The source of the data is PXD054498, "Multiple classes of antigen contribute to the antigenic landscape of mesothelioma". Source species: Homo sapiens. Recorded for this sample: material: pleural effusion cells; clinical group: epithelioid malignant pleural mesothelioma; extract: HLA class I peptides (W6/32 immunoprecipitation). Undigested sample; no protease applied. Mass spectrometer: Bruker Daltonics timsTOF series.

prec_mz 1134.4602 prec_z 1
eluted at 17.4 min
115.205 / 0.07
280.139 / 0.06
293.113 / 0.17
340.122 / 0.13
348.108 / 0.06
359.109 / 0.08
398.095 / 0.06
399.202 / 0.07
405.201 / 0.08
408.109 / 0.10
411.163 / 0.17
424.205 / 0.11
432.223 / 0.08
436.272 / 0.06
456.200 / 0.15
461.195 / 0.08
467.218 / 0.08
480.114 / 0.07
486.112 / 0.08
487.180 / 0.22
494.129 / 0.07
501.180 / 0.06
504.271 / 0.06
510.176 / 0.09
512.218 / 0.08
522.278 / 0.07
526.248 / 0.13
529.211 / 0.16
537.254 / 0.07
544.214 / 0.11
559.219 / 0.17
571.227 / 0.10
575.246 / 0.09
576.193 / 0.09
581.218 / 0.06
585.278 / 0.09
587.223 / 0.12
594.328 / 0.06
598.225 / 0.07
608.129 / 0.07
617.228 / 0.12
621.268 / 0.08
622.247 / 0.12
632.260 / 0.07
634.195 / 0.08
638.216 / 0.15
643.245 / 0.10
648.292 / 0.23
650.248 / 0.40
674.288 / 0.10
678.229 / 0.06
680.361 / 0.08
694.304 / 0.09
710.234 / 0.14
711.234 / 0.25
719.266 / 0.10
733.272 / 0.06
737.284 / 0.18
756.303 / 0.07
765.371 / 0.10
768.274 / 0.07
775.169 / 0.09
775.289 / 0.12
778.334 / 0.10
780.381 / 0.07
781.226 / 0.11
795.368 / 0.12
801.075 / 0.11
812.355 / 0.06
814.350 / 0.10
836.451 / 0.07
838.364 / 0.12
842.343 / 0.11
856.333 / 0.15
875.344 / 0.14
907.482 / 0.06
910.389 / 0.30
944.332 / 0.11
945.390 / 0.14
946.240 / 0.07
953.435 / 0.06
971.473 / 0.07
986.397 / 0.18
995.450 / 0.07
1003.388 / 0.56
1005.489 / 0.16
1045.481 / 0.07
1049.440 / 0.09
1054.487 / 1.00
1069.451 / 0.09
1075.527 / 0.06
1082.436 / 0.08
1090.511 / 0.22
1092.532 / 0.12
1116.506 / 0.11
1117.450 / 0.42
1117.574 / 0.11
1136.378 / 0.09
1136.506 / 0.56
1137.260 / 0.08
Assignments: 340.122 b3+, 467.218 y4-H2O+, 487.180 b4+, 648.292 y5+, 650.248 b5+, 719.266 b6-H2O+, 737.284 b6+, 795.368 y6+, 856.333 b7-H2O+, 910.389 y7+, 1003.388 b8+, 1117.450 precursor-NH3+
Peptide call: SHDFYSHEL
Confidence: 0.90
PTMs: none; Elemental formula: C51H67N13O17; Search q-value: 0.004; Taxon: Homo sapiens; Neutral mass: 1133.453 Da; Order not shown by the fragments: S1-H2, H7-E8